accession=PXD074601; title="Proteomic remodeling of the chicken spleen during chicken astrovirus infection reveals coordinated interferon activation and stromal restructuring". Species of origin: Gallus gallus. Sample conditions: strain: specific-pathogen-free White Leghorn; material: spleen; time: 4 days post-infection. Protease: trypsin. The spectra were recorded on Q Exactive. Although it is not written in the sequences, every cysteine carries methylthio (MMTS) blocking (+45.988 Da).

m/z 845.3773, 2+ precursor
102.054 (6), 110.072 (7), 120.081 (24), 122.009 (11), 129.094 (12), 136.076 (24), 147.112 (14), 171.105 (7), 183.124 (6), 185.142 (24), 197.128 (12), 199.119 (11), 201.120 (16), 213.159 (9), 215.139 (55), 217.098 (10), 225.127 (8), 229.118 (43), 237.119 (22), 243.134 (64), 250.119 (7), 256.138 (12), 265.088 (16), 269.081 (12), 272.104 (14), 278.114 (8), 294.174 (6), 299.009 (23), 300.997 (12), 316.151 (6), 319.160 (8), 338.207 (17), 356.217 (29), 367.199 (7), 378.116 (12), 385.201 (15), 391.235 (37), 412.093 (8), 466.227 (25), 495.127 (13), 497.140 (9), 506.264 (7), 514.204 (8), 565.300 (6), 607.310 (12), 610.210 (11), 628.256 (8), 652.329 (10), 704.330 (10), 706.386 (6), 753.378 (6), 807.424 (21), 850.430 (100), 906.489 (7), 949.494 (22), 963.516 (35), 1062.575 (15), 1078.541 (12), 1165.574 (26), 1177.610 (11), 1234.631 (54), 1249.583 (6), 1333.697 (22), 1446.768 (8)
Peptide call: IDCFSEVPTSVFGDK 99%
PTMs: only the fixed ones | Error: -1.5 ppm | Bonds covered: 12 of 14 | Observed mass: 1688.740 Da | Order not shown by the fragments: I1-D2, G13-D14
Ion assignments:
102.054 6 imm. E
110.072 7 ?
120.081 24 imm. F
122.009 11 ?
129.094 12 ?
136.076 24 ?
147.112 14 y1
171.105 7 ?
183.124 6 ?
185.142 24 ?
197.128 12 ?
199.119 11 ?
201.120 16 a2
213.159 9 ?
215.139 55 ?
217.098 10 ?
225.127 8 ?
229.118 43 b2
237.119 22 ?
243.134 64 ?
250.119 7 ?
256.138 12 ?
265.088 16 ?
269.081 12 ?
272.104 14 ?
278.114 8 ?
294.174 6 ?
299.009 23 ?
300.997 12 ?
316.151 6 internal SEV
319.160 8 y3
338.207 17 ?
356.217 29 ?
367.199 7 ?
378.116 12 b3
385.201 15 ?
391.235 37 ?
412.093 8 ?
466.227 25 y4
495.127 13 ?
497.140 9 ?
506.264 7 ?
514.204 8 ?
565.300 6 y5
607.310 12 ?
610.210 11 ?
628.256 8 ?
652.329 10 y6
704.330 10 ?
706.386 6 ?
753.378 6 y7
807.424 21 ?
850.430 100 y8
906.489 7 ?
949.494 22 y9
963.516 35 ?
1062.575 15 ?
1078.541 12 y10
1165.574 26 y11
1177.610 11 ?
1234.631 54 ?
1249.583 6 ?
1333.697 22 ?
1446.768 8 ?
Likely also present: EILVGDVGVTVTDPFK (2+, m/z 844.96): 243.13 [b2], 356.22 [b3], 391.24 [y3], 506.26 [y4], 607.31 [y5], 807.42 [y7], 906.49 [y8], 963.52 [y9], 1177.61 [y11], 1234.63 [y12], 1333.70 [y13]